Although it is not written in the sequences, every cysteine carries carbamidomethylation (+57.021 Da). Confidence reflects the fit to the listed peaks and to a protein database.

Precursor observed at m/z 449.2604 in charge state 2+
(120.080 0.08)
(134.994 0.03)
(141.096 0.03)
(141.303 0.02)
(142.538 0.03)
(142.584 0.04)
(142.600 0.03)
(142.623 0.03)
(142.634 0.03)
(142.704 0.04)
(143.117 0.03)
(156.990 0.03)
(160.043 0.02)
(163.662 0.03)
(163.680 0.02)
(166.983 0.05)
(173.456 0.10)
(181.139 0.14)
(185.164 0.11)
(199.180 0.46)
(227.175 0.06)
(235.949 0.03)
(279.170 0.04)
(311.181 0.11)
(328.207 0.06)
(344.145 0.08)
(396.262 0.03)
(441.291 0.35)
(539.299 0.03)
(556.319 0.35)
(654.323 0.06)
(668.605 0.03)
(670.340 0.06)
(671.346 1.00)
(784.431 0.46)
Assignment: LLDDLFR[Label:13C(6)] [99%]
Modified residues: a heavy SILAC label on R7; Precursor mass error: -0.1 ppm; Explained intensity: 78%; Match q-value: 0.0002; Protein's organism: Homo sapiens
Ion assignments:
F immonium	120.080
y1	181.139
a2	199.180
b2	227.175
y2-NH3	311.181
y2	328.207
LDD internal	344.145
y3	441.291
y4	556.319
y5-NH3	654.323
y5	671.346
y6	784.431

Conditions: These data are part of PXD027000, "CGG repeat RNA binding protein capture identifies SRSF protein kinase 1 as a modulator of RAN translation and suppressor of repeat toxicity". Species sampled: Homo sapiens. Conditions of this sample: strain: HEK293T; material: cells; extract: FLAG pull-down of PP7-tagged RNA. Enzyme: trypsin. Spectra from Orbitrap Fusion, fragmentation method HCD.